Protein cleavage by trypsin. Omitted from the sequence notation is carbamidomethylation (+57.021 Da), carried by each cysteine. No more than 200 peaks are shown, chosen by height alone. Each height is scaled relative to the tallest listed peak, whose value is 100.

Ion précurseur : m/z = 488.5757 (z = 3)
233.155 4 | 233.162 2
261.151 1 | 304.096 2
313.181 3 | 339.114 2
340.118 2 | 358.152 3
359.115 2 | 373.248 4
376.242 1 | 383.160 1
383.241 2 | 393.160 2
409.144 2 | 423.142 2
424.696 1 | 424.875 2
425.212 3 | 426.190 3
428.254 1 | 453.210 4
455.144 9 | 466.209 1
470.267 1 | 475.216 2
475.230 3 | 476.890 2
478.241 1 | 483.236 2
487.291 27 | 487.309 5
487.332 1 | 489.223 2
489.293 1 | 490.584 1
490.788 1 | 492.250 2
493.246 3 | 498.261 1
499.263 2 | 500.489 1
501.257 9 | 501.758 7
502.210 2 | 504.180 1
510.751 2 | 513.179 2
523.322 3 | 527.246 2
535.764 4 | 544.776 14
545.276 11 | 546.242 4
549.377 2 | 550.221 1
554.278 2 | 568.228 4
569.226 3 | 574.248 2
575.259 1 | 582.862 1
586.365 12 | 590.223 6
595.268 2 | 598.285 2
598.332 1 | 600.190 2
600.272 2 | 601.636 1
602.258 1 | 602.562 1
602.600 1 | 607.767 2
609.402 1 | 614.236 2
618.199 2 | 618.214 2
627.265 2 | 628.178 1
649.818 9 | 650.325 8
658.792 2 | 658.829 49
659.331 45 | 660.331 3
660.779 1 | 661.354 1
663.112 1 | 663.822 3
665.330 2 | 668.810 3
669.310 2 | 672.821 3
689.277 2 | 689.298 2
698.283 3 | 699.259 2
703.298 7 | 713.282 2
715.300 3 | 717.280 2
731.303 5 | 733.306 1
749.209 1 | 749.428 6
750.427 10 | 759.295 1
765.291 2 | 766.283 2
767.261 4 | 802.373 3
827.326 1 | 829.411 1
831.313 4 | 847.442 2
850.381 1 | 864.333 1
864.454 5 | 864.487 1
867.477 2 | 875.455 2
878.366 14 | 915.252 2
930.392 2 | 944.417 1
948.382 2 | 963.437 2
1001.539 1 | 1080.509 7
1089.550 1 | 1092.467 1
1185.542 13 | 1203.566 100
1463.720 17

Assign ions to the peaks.
373.248 -> y3+ +VVR | 586.365 -> y5+ +VN | 749.428 -> y6+ +Y | 864.454 -> y7+ +D | 501.257 -> y8++ +H | 544.776 -> y9++ +S | 1203.566 -> y10+ +D | 658.829 -> y11++ +L | 600.272 -> b5+ | 715.300 -> b6+ +D | 358.152 -> b6++ | 878.366 -> b7+ +Y | 546.242 -> b9++ +VN | 470.267 -> y4-NH3+ | 492.250 -> y8-H2O++ | 535.764 -> y9-H2O++ | 1185.542 -> y10-H2O+ | 649.818 -> y11-H2O++ | 233.162 -> a2+ | 1463.720 -> precursor+ | 453.210 -> internal LDSH | 501.758 -> y8++ 13C | 545.276 -> y9++ 13C | 650.325 -> y11-H2O++ 13C | 659.331 -> y11++ 13C

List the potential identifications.
FLDSHDYVNVVR
Posterior probability: 0.99

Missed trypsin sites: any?
Count: 0.

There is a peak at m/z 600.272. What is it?
The ion b5+ accounts for m/z 600.272: the first 5 residues (FLDSH), charge 1+.

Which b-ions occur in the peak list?
b5, b6, b7 and b9.

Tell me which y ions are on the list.
y3, y5, y6, y7, y8, y9, y10 and y11.